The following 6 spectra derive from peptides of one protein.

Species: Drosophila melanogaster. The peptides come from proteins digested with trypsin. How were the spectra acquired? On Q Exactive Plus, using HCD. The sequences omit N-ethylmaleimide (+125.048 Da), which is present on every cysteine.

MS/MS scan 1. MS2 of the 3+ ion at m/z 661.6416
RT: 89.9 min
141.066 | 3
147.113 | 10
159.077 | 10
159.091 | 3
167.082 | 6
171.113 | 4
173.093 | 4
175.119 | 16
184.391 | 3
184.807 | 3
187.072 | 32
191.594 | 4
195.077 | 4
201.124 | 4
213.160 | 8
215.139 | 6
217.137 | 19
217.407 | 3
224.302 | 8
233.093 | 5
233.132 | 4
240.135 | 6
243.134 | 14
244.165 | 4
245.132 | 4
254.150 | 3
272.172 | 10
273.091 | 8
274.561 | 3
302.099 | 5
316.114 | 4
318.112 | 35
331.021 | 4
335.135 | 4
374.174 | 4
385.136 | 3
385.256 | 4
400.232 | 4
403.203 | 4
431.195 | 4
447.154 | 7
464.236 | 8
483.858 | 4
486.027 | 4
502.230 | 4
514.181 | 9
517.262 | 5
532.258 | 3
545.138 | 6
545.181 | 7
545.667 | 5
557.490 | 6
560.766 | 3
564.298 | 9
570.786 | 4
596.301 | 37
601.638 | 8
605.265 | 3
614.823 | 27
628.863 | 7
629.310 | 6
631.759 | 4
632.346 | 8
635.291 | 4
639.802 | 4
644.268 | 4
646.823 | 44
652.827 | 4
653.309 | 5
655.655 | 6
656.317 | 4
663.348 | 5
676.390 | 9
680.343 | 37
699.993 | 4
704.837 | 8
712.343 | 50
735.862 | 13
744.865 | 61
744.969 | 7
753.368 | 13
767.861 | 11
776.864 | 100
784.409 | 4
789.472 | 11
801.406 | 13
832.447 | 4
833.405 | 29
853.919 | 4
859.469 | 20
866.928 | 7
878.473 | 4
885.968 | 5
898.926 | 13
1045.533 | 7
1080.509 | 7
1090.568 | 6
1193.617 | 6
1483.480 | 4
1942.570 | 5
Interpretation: GEMIEMTGTM[Oxidation]SGGGSRPIR
Certainty: almost certain, 99%
Competing matches: none close
Annotation: 159.077 is a2 | 175.119 is y1 | 187.072 is b2 | 318.112 is b3 | 374.174 is internal-EMI | 385.256 is y3 | 400.232 is y8++ | 403.203 is a4 | 431.195 is b4 | 517.262 is y10++ | 564.298 is y12-CH4SO++ | 596.301 is y12++ | 614.823 is y13-CH4SO++ | 646.823 is y13++ | 680.343 is y14-CH4SO++ | 712.343 is y14++ | 744.865 is y15-CH4SO++ | 767.861 is y15-H2O++ | 776.864 is y15++ | 801.406 is y16-CH4SO++ | 833.405 is y16++ | 866.928 is y17-CH4SO++ | 898.926 is y17++

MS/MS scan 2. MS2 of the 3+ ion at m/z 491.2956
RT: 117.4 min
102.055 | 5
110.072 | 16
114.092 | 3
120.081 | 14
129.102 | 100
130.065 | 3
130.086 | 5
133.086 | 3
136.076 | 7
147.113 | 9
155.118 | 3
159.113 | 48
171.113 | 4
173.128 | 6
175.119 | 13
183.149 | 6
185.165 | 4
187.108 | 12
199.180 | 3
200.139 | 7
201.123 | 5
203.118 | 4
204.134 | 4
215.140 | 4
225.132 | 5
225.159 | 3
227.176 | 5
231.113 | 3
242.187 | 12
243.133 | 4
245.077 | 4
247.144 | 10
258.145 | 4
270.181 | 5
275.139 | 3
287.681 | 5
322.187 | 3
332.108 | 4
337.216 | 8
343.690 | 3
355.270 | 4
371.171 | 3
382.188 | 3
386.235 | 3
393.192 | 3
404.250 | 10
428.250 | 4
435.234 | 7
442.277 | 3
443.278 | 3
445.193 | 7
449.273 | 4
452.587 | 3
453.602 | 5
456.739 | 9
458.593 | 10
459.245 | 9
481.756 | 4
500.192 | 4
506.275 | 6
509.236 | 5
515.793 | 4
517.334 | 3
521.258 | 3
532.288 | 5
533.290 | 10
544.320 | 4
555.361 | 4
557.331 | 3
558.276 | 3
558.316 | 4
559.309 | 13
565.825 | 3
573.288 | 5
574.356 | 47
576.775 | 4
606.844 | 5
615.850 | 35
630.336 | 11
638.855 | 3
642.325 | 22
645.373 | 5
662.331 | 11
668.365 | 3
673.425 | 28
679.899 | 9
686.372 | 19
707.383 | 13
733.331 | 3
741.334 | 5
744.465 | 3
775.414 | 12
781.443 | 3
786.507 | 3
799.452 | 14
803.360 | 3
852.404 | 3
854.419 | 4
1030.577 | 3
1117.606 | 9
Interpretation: LKLSDELVGLKEK
Certainty: almost certain, 99%
Competing matches: none close
Annotation: 102.055 is imm(E) | 129.102 is y1-H2O | 130.086 is y1-NH3 | 147.113 is y1 | 225.159 is b2-NH3 | 242.187 is b2 | 258.145 is y2-H2O | 270.181 is internal-LVG | 287.681 is y5++ | 332.108 is internal-SDE | 337.216 is y6++ | 343.690 is b6++ | 355.270 is b3 | 404.250 is y3 | 428.250 is internal-GLKE | 445.193 is internal-LSDE | 449.273 is y8-H2O++ | 453.602 is y12+++ | 515.793 is y9++ | 517.334 is y4 | 557.331 is b5 | 559.309 is y10++ | 574.356 is y5 | 606.844 is y11-H2O++ | 615.850 is y11++ | 668.365 is b6-H2O | 673.425 is y6 | 679.899 is y12++ | 686.372 is b6 | 781.443 is b7-H2O | 786.507 is y7 | 799.452 is b7 | 1030.577 is y9 | 1117.606 is y10

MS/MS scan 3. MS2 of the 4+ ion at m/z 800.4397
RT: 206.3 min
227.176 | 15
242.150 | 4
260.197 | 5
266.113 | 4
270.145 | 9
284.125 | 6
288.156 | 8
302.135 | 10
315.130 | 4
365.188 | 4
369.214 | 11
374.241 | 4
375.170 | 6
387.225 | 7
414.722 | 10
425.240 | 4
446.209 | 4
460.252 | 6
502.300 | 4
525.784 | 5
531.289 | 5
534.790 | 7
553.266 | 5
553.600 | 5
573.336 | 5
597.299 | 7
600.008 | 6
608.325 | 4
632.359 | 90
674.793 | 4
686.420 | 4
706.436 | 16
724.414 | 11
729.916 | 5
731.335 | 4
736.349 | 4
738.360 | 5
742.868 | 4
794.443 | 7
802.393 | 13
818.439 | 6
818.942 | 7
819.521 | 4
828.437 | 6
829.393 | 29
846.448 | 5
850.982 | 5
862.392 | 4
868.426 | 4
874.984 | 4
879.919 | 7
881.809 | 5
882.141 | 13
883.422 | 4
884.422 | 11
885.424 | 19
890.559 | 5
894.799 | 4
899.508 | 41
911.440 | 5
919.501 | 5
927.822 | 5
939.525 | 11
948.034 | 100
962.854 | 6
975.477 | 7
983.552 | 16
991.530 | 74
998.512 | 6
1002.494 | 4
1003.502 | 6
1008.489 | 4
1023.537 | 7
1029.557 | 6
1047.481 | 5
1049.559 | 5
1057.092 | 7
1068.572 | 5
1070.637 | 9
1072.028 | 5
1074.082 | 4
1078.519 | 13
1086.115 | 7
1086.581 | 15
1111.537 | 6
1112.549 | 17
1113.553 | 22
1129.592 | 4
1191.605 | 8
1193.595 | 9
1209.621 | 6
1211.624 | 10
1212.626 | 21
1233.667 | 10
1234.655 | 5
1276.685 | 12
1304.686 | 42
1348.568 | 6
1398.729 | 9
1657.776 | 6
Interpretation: LISELGRDTTFAPPLESTVRDTILAQNLK
Certainty: almost certain, 99%
Competing matches: none close
Annotation: 227.176 is b2 | 260.197 is y2 | 270.145 is internal-STV-H2O | 288.156 is internal-STV | 374.241 is y3 | 425.240 is b4-H2O | 502.300 is y4 | 534.790 is b10-H2O++ | 573.336 is y5 | 600.008 is y16+++ | 608.325 is b11-H2O++ | 632.359 is y17+++ | 686.420 is y6 | 729.916 is y13++ | 794.443 is y14++ | 850.982 is y15++ | 881.809 is y24+++ | 882.141 is y24+++ isotope | 899.508 is y16++ | 919.501 is y25+++ | 939.525 is y17-NH3++ | 948.034 is y17++ | 983.552 is y18++ | 991.530 is y27+++ | 1057.092 is y19++ | 1068.572 is b10-H2O | 1086.581 is b10 | 1276.685 is a12 | 1304.686 is b12

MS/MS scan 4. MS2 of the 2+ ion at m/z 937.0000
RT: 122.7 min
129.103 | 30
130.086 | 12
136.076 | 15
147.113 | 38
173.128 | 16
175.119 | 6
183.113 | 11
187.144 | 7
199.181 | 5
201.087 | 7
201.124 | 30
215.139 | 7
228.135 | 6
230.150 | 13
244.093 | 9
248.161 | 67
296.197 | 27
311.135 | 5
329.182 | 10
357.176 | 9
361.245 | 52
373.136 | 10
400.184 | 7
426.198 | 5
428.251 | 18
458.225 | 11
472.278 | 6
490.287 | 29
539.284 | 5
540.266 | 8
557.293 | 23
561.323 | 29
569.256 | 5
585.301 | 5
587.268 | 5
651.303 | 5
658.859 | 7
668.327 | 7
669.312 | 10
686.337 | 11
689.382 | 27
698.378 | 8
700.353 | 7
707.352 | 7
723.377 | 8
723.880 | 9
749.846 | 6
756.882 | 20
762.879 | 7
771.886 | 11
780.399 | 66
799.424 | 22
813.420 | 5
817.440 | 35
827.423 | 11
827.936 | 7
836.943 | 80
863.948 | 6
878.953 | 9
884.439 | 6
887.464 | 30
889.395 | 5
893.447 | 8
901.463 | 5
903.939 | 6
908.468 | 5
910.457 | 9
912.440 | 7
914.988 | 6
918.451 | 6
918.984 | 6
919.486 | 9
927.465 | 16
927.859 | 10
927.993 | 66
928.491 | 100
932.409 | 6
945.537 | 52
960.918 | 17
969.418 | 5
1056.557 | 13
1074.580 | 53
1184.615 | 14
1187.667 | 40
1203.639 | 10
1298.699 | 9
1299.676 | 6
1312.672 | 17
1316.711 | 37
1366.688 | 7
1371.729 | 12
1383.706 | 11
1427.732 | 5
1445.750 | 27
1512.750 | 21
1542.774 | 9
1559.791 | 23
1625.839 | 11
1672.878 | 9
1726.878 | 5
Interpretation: VTLNEELEKQQAELTK
Certainty: almost certain, 99%
Competing matches: none close
Annotation: 129.103 is y1-H2O | 130.086 is y1-NH3 | 147.113 is y1 | 173.128 is a2 | 183.113 is b2-H2O | 187.144 is internal-TL-CO | 201.087 is internal-AE | 201.124 is b2 | 215.139 is internal-TL | 228.135 is internal-LN | 230.150 is y2-H2O | 244.093 is internal-NE | 248.161 is y2 | 296.197 is b3-H2O | 329.182 is internal-TLN | 357.176 is internal-LNE | 361.245 is y3 | 373.136 is internal-NEE | 428.251 is b4 | 458.225 is internal-TLNE | 472.278 is y4-H2O | 490.287 is y4 | 539.284 is b5-H2O | 540.266 is b5-NH3 | 557.293 is b5 | 561.323 is y5 | 658.859 is y11++ | 668.327 is b6-H2O | 669.312 is b6-NH3 | 686.337 is b6 | 689.382 is y6 | 723.377 is y12++ | 723.880 is y12++ isotope | 756.882 is b13++ | 771.886 is y13-NH3++ | 780.399 is y13++ | 799.424 is b7 | 813.420 is b14++ | 817.440 is y7 | 827.936 is y14-H2O++ | 836.943 is y14++ | 863.948 is b15++ | 878.953 is y15-NH3++ | 887.464 is y15++ | 910.457 is b8-H2O | 927.993 is precursor-H2O++ | 928.491 is precursor-NH3++ | 945.537 is y8 | 1056.557 is b9 | 1074.580 is y9 | 1184.615 is b10 | 1187.667 is y10 | 1298.699 is y11-H2O | 1299.676 is y11-NH3 | 1312.672 is b11 | 1316.711 is y11 | 1366.688 is b12-NH3 | 1383.706 is b12 | 1427.732 is y12-H2O | 1445.750 is y12 | 1512.750 is b13 | 1542.774 is y13-NH3 | 1559.791 is y13 | 1625.839 is b14 | 1672.878 is y14 | 1726.878 is b15

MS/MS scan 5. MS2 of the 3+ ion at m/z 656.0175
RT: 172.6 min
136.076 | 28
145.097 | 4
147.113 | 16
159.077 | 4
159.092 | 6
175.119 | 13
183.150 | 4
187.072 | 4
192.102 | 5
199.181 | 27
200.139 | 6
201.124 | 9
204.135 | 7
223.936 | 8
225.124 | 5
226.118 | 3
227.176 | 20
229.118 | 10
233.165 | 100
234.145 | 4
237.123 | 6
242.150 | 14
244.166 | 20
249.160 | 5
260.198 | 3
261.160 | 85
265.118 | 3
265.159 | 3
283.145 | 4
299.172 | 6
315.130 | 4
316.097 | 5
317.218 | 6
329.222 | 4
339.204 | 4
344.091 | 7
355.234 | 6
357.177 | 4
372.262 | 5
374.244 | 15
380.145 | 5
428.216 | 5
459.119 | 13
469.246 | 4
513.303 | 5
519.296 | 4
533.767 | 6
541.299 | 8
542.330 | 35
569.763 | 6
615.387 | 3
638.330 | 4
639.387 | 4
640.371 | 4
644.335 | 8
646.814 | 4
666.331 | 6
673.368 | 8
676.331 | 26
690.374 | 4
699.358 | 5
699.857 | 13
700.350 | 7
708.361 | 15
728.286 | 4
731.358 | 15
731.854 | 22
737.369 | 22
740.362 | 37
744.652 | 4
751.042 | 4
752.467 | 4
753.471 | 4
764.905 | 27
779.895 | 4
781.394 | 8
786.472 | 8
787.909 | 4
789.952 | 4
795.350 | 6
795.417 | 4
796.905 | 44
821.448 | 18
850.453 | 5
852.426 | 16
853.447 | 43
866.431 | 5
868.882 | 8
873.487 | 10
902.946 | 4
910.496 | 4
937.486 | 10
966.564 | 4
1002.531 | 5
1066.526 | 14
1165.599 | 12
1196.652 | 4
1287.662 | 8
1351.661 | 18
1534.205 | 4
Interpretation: FLILQGEVESIAM[Oxidation]M[Oxidation]KPK
Certainty: almost certain, 99%
Competing matches: none close
Annotation: 147.113 is y1 | 159.077 is internal-GE-CO | 187.072 is internal-GE | 199.181 is internal-LI-CO | 201.124 is internal-SI | 227.176 is internal-LI | 229.118 is internal-EV | 233.165 is a2 | 242.150 is internal-LQ | 244.166 is y2 | 261.160 is b2 | 299.172 is internal-LQG | 315.130 is internal-QGE | 355.234 is y3-NH3 | 372.262 is y3 | 374.244 is b3 | 428.216 is internal-LQGE | 469.246 is y8++ | 519.296 is y4 | 533.767 is y9++ | 615.387 is b5 | 644.335 is y12-CH4SO++ | 666.331 is y5 | 673.368 is y6-CH4SO | 676.331 is y12++ | 708.361 is y13-CH4SO++ | 731.358 is y13-H2O++ | 731.854 is y13-NH3++ | 737.369 is y6 | 740.362 is y13++ | 764.905 is y14-CH4SO++ | 796.905 is y14++ | 821.448 is y15-CH4SO++ | 850.453 is y7 | 853.447 is y15++ | 873.487 is y8-CH4SO | 937.486 is y8 | 1002.531 is y9-CH4SO | 1066.526 is y9 | 1165.599 is y10 | 1287.662 is y12-CH4SO | 1351.661 is y12

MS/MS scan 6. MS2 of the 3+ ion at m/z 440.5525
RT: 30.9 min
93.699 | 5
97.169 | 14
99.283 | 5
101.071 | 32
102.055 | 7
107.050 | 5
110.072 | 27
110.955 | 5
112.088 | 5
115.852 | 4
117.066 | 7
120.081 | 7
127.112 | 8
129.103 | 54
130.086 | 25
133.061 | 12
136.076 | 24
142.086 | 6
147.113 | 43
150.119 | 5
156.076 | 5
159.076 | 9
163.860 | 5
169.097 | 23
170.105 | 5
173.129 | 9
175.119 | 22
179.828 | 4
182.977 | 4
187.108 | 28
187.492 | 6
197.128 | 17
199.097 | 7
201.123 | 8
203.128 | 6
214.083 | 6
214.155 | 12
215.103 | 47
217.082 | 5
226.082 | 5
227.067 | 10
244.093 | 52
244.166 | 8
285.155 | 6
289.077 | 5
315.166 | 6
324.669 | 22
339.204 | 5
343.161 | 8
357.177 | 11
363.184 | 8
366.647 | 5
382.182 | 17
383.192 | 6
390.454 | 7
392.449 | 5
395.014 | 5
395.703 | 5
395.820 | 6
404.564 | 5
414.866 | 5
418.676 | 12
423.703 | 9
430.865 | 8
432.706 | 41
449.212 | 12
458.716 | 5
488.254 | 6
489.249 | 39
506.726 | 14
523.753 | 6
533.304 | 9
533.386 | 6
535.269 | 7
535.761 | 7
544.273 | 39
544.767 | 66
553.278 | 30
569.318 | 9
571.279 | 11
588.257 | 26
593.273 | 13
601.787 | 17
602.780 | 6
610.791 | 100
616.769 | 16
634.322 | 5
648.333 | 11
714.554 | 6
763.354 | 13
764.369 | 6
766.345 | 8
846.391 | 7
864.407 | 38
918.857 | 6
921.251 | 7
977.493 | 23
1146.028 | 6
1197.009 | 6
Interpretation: VDQLTDDRTEK
Certainty: almost certain, 99%
Competing matches: none close
Annotation: 101.071 is imm(Q) | 102.055 is imm(E) | 112.088 is imm(R-NH3) | 129.103 is y1-H2O | 130.086 is y1-NH3 | 147.113 is y1 | 187.108 is a2 | 215.103 is b2 | 217.082 is internal-TD | 244.093 is internal-DQ | 315.166 is a3 | 324.669 is y5++ | 343.161 is b3 | 357.177 is internal-DQL | 382.182 is y6++ | 423.703 is y7-H2O++ | 432.706 is y7++ | 489.249 is y8++ | 533.304 is y4 | 544.273 is y9-H2O++ | 544.767 is y9-NH3++ | 553.278 is y9++ | 601.787 is y10-H2O++ | 610.791 is y10++ | 648.333 is y5 | 763.354 is y6 | 846.391 is y7-H2O | 864.407 is y7 | 977.493 is y8

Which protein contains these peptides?
Structural maintenance of chromosomes protein (glu, Q9U6I2).

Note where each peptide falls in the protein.
FLILQGEVESIAMMKPK (230-246), VDQLTDDRTEK (279-289), VTLNEELEKQQAELTK (459-474), LKLSDELVGLKEK (484-496), GEMIEMTGTMSGGGSRPIR (747-765), LISELGRDTTFAPPLESTVRDTILAQNLK (1346-1374).

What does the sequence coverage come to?
The coverage comes to 105 of 1409 residues, or 7%.